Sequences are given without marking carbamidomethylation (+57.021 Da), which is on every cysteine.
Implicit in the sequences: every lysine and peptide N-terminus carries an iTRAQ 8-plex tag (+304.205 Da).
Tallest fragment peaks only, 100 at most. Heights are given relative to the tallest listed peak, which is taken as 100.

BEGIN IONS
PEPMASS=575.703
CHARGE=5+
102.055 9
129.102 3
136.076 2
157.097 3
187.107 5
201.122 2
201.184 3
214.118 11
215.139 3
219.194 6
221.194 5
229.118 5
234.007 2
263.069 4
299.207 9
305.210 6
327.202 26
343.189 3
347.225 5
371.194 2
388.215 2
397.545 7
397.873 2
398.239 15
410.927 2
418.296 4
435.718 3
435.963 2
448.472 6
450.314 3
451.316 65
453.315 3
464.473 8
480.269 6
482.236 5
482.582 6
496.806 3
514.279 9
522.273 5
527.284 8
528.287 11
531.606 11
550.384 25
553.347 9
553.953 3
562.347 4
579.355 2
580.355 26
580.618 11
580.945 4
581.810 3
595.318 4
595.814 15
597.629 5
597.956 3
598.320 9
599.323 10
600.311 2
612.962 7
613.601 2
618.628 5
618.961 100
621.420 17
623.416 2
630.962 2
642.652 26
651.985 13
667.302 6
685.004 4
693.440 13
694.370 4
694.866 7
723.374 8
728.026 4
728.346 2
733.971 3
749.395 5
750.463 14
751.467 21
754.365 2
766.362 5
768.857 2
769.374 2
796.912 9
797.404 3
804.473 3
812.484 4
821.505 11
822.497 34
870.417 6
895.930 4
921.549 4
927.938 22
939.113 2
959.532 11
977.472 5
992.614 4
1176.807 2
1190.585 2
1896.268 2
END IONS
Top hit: VRTDHNYPTGFM[Oxidation]DVVELEK (99%)
Modifications: oxidation on M12 | Formula: C113[13C]14H200N32[15N]2O39S | Calculated monoisotopic mass: 2873.4843 Da | Intensity explained: 50% | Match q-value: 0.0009 | Protein match: 40S ribosomal protein S4 (PHATRDRAFT_17324, B7FNY3) | Location: 76-94 | Taxon: Phaeodactylum tricornutum | Residues whose order the peaks leave open: V1-N6, P8-T9
Peak labels: b13 3+ 618.961, y1 451.316, y4 822.497, y2 580.355, b13 2+ 927.938, b7 2+ 595.814, b14 3+ 651.985, y3 693.440, b11 3+ 531.606, b12 3+ 580.618, immonium E 102.055, b11 2+ 796.912, b6 2+ 514.279, b10 2+ 723.374, b7 3+ 397.545, b9 2+ 694.866, b12 2+ 870.417, whole tag 305.210, b10 3+ 482.582, b14 2+ 977.472, y3 2+ 347.225, internal VE 229.118, b16 3+ 728.026, y5 921.549, b15 3+ 685.004, y2-H2O 562.347, internal M[Oxidation]D 263.069, y4-H2O 804.473, b6 3+ 343.189, immonium Y 136.076, internal VE-CO 201.122

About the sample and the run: Derived from Phaeodactylum tricornutum. The protease used was trypsin. The measurements were made on LTQ Orbitrap Velos.